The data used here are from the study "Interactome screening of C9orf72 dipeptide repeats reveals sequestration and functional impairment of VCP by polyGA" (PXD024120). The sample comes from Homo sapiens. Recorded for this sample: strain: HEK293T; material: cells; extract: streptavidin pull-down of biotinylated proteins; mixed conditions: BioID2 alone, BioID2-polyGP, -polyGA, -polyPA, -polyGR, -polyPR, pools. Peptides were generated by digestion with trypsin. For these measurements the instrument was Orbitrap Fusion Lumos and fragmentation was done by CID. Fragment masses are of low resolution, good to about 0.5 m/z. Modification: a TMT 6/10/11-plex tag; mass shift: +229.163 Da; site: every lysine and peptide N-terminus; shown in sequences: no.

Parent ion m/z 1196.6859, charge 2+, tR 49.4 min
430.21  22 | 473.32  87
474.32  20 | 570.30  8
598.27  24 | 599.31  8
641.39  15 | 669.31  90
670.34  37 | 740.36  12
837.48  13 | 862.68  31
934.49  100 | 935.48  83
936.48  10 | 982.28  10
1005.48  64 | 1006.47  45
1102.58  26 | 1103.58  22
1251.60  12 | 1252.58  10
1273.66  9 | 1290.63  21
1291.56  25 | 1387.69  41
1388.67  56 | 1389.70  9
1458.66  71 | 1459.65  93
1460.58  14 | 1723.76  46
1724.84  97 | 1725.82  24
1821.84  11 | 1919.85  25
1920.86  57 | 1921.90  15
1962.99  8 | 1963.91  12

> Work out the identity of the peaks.
mz,ion
430.21,b(2)
473.32,y(2)
474.32,y(2)+i
570.30,a(4)
598.27,b(4)
599.31,b(4)+i
641.39,a(5)
669.31,b(5)
670.34,b(5)+i
740.36,y(5)
837.48,y(6)
862.68,y(16)(2+)
934.49,y(7)
982.28,y(19)(2+)
1005.48,b(9) or y(8)
1102.58,y(9)
1103.58,y(9)+i
1273.66,y(11)-17
1290.63,y(11) or b(12)
1387.69,y(12)
1458.66,b(14) or y(13)
1723.76,y(16)
1919.85,b(19)
1962.99,y(19)
1963.91,y(19)+i

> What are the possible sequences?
{"AEPAAPPAAPSTPAPPPAVPK": 0.99}

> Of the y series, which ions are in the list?
y2, y5, y6, y7, y9, y12, y16 and y19.

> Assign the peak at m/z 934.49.
Peak m/z 934.49 -> y(7): the last 7 residues (PPPAVPK), charge 1+.

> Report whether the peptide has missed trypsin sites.
The peptide contains none.